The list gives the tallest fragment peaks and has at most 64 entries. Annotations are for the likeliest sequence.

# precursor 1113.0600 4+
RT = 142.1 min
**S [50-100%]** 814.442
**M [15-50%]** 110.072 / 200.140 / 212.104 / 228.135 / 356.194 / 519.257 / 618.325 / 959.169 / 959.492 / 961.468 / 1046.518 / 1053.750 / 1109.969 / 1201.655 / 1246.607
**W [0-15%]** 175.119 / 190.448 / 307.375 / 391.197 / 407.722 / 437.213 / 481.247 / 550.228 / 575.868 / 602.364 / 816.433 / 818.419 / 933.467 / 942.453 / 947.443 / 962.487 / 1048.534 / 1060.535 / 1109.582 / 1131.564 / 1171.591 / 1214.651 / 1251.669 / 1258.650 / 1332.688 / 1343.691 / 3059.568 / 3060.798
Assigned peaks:
y1 +R: 175.119
y5: 602.364
y7 +PD: 814.442
y7(2+): 407.722
y8 +M[Oxidation]: 961.468
y8(2+): 481.247
y9 +V: 1060.535
y10 +A: 1131.564
b2 +[Carbamidomethyl]-GL: 228.135
b3 +Q: 356.194
b4 +Y: 519.257
b5 +V: 618.325
b7 +EA: 818.419
b8 +E: 947.443
b9 +V: 1046.518
b11 +SI: 1246.607
a2: 200.140
int QYV: 391.197
Peptide call: [Carbamidomethyl]-GLQYVEAEVSINEDGTLFDGRPIESLSLIDAVM[Oxidation]PDVVQTR, probability 0.40

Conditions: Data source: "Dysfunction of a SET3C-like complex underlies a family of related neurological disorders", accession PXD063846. Derived from Mus musculus. Sample details: strain: Flp-In T-REx 293; material: cells; genotype: TBLR1 knockout; treatment: bait: wild-type TBLR1-mCherry. Digestion of the proteins employed trypsin. Note that fragmentation was by HCD.